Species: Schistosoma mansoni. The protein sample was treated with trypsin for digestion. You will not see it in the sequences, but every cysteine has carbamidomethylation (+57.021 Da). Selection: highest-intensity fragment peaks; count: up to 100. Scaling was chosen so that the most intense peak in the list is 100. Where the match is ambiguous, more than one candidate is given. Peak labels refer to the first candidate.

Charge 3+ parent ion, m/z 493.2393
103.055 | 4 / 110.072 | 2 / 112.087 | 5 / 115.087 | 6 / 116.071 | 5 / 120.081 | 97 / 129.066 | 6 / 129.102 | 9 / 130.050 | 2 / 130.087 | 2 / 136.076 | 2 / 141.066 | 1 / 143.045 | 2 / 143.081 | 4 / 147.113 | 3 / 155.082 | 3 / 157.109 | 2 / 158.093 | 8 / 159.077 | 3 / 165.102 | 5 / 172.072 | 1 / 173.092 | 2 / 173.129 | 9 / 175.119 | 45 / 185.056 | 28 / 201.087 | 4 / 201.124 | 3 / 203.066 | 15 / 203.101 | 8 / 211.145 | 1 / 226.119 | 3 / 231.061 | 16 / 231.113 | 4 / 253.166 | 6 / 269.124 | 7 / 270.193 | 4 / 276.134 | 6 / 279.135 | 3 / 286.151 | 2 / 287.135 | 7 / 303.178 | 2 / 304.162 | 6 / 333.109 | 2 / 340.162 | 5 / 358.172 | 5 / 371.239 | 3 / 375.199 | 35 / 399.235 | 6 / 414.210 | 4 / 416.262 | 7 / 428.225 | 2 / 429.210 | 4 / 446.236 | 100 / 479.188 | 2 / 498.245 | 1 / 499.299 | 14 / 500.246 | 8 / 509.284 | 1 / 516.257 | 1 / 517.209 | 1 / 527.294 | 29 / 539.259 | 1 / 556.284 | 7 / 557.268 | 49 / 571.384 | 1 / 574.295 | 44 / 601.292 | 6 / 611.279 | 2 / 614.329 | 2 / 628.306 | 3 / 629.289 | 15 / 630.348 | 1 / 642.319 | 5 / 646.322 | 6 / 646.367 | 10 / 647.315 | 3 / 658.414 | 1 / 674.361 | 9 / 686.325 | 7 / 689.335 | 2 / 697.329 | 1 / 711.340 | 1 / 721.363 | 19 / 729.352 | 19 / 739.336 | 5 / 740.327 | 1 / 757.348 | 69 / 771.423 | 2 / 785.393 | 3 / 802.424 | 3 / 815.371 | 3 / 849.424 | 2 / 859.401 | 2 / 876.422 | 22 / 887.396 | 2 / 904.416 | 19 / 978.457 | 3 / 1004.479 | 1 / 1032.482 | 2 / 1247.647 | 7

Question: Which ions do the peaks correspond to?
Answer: 175.119 y1, 304.162 y2, 375.199 y3, 446.236 y4, 574.295 y5, 721.363 y6, 849.424 y7, 978.457 y8, 1247.647 y10, 231.061 b2, 500.246 b4, 629.289 b5, 757.348 b6, 904.416 b7, 1032.482 b8, 157.109 y1-H2O, 158.093 y1-NH3, 286.151 y2-H2O, 287.135 y2-NH3, 358.172 y3-NH3, 428.225 y4-H2O, 429.210 y4-NH3, 556.284 y5-H2O, 557.268 y5-NH3, 279.135 y5-NH3++, 611.279 b5-H2O, 739.336 b6-H2O, 740.327 b6-NH3, 887.396 b7-NH3, 203.066 a2, 601.292 a5, 729.352 a6, 876.422 a7, 1004.479 a8, 115.087 int. AA-CO, 143.081 int. AA, 173.092 int. AE-CO, 201.087 int. AE, 270.193 int. LR, 276.134 int. QF, 399.235 int. LRE, 414.210 int. REQ, 527.294 int. LREQ, 112.087 imm(R-NH3), 120.081 imm(F)

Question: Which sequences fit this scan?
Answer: DDLREQFQAAER - 99%

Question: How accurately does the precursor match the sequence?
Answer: Calc. m/z 493.2392, error +0.2 ppm.

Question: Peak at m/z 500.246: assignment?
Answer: For m/z 500.246, the assignment is b4: the first 4 residues (DDLR), charge 1+.

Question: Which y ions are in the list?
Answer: y1, y2, y3, y4, y5, y6, y7, y8 and y10.